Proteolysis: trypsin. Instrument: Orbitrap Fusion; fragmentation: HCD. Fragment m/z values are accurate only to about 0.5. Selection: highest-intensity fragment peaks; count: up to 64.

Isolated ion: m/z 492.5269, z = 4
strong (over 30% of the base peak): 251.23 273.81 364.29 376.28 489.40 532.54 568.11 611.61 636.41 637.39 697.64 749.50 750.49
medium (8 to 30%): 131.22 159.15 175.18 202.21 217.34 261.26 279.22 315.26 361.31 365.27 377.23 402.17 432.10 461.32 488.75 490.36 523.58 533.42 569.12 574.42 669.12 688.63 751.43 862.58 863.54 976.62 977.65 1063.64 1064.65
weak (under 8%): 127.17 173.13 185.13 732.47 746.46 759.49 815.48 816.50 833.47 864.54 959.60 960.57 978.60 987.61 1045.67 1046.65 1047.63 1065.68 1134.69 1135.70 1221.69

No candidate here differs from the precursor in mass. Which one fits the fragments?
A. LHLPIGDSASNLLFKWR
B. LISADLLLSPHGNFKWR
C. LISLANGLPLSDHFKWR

Answer: A
Series b and y, matched ions: 23 for A, 9 for B and 6 for C.

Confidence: very strong, 99%
Peak assignments: 159.15: immonium W; 175.18: y1; 251.23: b2; 361.31: y2; 364.29: b3; 365.27: b3 iso1; 432.10: y6²⁺; 461.32: b4; 489.40: y3; 490.36: y3 iso1; 523.58: y8-H2O²⁺; 532.54: y8²⁺; 568.11: y9²⁺; 574.42: b5; 611.61: y10²⁺; 636.41: y4; 637.39: y4 iso1; 669.12: y11²⁺; 688.63: y12-H2O²⁺; 697.64: y12²⁺; 732.47: y5-NH3; 746.46: b7; 749.50: y5; 750.49: y5 iso1; 815.48: b8-H2O; 816.50: b8-H2O iso1; 833.47: b8; 862.58: y6; 863.54: y6 iso1; 959.60: y7-NH3; 976.62: y7; 977.65: y7 iso1; 1045.67: y8-H2O; 1046.65: y8-NH3; 1047.63: y8-NH3 iso1; 1063.64: y8; 1064.65: y8 iso1; 1134.69: y9; 1135.70: y9 iso1; 1221.69: y10